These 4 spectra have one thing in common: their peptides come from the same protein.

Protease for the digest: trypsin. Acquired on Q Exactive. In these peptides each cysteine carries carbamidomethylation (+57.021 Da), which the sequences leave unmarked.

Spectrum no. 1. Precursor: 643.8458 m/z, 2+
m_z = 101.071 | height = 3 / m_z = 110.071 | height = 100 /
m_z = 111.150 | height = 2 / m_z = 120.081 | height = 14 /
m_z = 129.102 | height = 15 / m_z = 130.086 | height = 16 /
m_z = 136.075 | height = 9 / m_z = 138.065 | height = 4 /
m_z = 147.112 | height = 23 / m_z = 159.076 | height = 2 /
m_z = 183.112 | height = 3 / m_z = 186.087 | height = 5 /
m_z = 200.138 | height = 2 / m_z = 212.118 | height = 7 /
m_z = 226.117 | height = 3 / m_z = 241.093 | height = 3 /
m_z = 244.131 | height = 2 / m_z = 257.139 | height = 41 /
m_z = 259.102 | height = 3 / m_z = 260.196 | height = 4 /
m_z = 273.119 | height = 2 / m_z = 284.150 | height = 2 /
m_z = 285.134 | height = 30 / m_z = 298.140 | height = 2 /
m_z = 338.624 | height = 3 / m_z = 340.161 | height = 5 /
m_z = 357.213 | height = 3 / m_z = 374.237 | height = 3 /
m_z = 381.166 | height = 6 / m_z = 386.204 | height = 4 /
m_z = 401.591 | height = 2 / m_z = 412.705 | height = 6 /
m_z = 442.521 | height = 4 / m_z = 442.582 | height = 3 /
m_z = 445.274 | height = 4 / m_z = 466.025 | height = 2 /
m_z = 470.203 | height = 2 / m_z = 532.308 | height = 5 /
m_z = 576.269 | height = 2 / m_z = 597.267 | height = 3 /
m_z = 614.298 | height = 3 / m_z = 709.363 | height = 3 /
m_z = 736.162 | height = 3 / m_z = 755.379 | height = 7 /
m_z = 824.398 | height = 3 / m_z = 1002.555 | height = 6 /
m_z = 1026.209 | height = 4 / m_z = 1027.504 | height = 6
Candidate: HFNGSVLSANIK (prob. 0.99)
Identified fragments: 110.071 = immonium H; 257.139 = a2; 285.134 = b2; 147.112 = y1; 130.086 = y1-NH3; 129.102 = y1-H2O; 120.081 = immonium F; 755.379 = b7; 1002.555 = y10; 412.705 = b8-H2O++; 381.166 = b3-H2O; 532.308 = y5; 186.087 = int. AN; 445.274 = y4; 260.196 = y2; 386.204 = int. LSAN; 241.093 = int. NGS-H2O; 374.237 = y3; 824.398 = b8-H2O; 357.213 = y3-NH3; 226.117 = int. GSV-H2O; 259.102 = int. NGS; 244.131 = int. GSV; 273.119 = int. SAN; 159.076 = int. SA

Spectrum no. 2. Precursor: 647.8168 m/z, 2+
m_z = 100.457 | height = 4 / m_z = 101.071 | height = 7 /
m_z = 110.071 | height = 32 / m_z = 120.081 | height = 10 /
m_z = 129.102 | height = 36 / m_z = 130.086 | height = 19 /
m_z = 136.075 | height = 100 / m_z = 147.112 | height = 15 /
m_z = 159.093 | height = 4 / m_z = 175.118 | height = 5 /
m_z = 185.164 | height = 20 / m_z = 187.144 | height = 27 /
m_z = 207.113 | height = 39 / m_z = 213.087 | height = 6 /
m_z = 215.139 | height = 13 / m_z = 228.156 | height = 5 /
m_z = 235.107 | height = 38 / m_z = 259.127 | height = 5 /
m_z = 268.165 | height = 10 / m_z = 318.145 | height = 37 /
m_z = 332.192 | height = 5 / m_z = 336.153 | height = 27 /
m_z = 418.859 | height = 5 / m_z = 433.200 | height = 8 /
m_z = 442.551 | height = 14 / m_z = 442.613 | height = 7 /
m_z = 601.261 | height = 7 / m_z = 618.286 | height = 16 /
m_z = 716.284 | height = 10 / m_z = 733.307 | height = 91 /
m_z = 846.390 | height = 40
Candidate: YATLIDGQNGDK (prob. 0.99)
Identified fragments: 136.075 = immonium Y; 733.307 = y7; 846.390 = y8; 207.113 = a2; 235.107 = b2; 318.145 = b3-H2O; 129.102 = y1-H2O; 187.144 = int. TL-CO; 336.153 = b3; 130.086 = y1-NH3; 618.286 = y6; 147.112 = y1; 215.139 = int. TL; 716.284 = y7-NH3; 433.200 = y4; 101.071 = immonium Q

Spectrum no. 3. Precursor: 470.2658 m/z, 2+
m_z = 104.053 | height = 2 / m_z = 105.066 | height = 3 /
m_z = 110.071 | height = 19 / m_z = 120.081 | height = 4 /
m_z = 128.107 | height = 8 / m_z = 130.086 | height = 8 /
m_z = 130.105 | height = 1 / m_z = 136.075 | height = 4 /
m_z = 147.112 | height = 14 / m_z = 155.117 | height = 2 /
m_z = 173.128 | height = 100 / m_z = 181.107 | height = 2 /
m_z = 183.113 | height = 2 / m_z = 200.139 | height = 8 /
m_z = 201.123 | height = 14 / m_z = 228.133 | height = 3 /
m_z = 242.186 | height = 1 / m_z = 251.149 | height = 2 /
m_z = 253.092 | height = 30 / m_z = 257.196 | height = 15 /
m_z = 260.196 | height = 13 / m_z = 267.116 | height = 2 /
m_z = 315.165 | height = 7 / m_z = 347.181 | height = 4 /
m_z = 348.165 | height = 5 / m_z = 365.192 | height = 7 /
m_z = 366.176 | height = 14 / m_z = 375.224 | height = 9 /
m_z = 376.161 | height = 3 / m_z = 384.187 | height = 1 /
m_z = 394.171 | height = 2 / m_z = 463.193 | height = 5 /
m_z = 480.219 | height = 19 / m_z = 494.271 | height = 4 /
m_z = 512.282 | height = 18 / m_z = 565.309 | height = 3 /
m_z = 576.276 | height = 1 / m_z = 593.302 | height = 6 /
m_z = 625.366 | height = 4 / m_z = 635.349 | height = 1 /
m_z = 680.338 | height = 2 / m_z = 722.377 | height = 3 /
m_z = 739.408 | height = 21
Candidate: SINIHDLK (prob. 0.99)
Identified fragments: 173.128 = a2; 253.092 = int. HD; 739.408 = y6; 480.219 = int. NIHD; 110.071 = immonium H; 512.282 = y4; 147.112 = y1; 201.123 = b2; 366.176 = int. IHD; 260.196 = y2; 375.224 = y3; 130.086 = y1-NH3; 200.139 = int. IN-CO; 315.165 = b3; 365.192 = int. NIH; 625.366 = y5; 494.271 = y4-H2O; 722.377 = y6-NH3; 565.309 = b5; 228.133 = int. IN; 251.149 = int. IH; 183.113 = b2-H2O; 680.338 = b6; 242.186 = y2-H2O

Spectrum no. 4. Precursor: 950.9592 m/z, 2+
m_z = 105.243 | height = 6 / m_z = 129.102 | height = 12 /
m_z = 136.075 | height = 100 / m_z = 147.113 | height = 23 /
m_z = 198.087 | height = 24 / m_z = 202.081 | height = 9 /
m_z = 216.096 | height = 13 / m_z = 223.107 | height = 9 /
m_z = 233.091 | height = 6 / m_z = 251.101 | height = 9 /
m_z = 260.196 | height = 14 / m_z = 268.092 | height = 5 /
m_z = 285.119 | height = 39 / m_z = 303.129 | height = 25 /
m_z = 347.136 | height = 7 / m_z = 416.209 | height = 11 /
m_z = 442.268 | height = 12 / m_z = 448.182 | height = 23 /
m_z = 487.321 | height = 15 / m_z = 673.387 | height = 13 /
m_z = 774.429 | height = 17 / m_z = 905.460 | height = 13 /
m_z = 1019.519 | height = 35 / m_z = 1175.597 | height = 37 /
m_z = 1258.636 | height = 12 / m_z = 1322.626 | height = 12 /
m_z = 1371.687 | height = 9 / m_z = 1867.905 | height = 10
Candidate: YSNTLM(ox)GVNMTGENLLK (prob. 0.99)
Identified fragments: 136.075 = immonium Y; 285.119 = int. SNT-H2O; 1175.597 = y11; 1019.519 = y9; 303.129 = int. SNT; 198.087 = int. NT-H2O; 448.182 = b4-H2O; 147.113 = y1; 774.429 = y7; 487.321 = y4; 260.196 = y2; 673.387 = y6; 216.096 = int. NT; 905.460 = y8; 1322.626 = y12; 1258.636 = y12-CH4SO; 129.102 = y1-H2O; 416.209 = int. SNTL; 202.081 = int. SN; 251.101 = b2; 223.107 = a2; 347.136 = b3-H2O; 233.091 = b2-H2O

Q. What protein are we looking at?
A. 2',3'-cyclic-nucleotide 2'-phosphodiesterase/3'-nucleotidase (HMPREF9195_00555, A0AA87TFS9, Treponema medium).

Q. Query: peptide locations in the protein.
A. HFNGSVLSANIK (171-182), YATLIDGQNGDK (291-302), YSNTLMGVNMTGENLLK (446-462), SINIHDLK (628-635).

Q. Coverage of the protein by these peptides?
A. They cover 49 of 636 residues (8%).